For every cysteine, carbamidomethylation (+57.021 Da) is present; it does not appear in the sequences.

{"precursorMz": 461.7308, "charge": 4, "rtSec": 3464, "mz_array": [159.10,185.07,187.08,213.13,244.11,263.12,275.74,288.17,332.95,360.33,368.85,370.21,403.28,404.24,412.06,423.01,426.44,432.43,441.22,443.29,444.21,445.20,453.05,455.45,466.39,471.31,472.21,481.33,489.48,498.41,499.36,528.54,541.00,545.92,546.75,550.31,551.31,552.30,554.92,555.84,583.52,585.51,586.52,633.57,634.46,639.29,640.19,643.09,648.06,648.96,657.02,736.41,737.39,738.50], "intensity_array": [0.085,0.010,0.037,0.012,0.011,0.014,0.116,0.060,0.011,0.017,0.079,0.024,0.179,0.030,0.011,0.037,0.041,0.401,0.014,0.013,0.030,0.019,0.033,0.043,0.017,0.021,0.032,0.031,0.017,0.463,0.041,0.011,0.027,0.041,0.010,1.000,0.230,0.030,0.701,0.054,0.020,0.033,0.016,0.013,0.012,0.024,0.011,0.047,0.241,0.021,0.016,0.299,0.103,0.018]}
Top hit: HPFFHTNNLWFDLR, probability 90%
PTMs: none; Monoisotopic mass: 1842.8954 Da; Explained intensity: 81%; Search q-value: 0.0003; Residues the ladder does not order: H1-N8, L13-R14
Fragment annotation:
288.17	y2
403.28	y3
550.31	y4
275.74	y4 2+
736.41	y5
368.85	y5 2+
498.41	b8 2+
554.92	b9 2+
648.06	b10 2+
432.43	b10 3+ or b7-H2O 2+
159.10	imm. W
404.24	y3 isotope
551.31	y4 isotope
737.39	y5 isotope

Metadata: This sample is of Cutibacterium granulosum DSM 20700 origin. Digestion: trypsin. MS instrument: Orbitrap Fusion Lumos | fragmentation: CID. Fragment masses are of low resolution, good to about 0.5 m/z.